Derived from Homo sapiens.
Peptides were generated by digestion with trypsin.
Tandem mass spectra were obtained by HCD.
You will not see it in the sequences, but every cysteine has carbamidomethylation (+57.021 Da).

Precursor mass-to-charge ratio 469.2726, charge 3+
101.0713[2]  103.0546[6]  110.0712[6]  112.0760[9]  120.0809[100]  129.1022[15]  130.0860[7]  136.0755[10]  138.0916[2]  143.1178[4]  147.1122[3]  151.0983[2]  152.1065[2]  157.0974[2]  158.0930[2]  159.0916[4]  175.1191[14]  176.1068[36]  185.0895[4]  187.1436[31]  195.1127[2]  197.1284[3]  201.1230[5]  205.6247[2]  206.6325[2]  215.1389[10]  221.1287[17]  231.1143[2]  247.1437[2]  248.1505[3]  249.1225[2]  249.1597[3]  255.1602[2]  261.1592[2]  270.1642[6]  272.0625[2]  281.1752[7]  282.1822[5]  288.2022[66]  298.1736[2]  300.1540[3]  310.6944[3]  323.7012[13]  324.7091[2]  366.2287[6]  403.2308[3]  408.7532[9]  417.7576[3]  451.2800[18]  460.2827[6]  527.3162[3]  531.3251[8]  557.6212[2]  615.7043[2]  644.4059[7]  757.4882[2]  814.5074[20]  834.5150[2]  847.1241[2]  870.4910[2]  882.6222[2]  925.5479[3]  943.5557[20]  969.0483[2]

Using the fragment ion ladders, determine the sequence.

A neutral mass of 1404.796 Da follows from the precursor at m/z 469.2726 with charge 3+.

y series read C-terminus first; origin at water plus a proton (19.018):
y1 175.1191: +156.1013 = R
y2 288.2022: +113.0831 = L/I
y3 403.2308: +115.0286 = D
y4 531.3251: +128.0943 = K
y5 644.4059: +113.0808 = L/I
y6 757.4882: +113.0823 = L/I
y7 814.5074: +57.0192 = G
y8 943.5557: +129.0483 = E
Beyond the last y ion, up to the whole peptide (MH+): 462.25 = residues left unassigned

Putting the steps together: [462.25]EGLLKDLR. This is not a full sequence. Each L may be isoleucine.

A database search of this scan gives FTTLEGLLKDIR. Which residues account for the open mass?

462.25: FTTL, 462.248 by calculation
Total: 1404.798 Da calculated, 1404.796 Da from the precursor.

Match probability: 99%
Peaks accounted for: 120.0809: Imm-F, 158.0930: y1-17, 175.1191: y1, 187.1436: TL-28 internal, 197.1284: TL-18 internal, 215.1389: TL internal, 221.1287: a2, 231.1143: b2-18, 249.1225: b2, 288.2022: y2, 300.1540: LEG internal, 403.2308: y3, 531.3251: y4, 644.4059: y5, 757.4882: y6, 814.5074: y7, 925.5479: y8-18, 943.5557: y8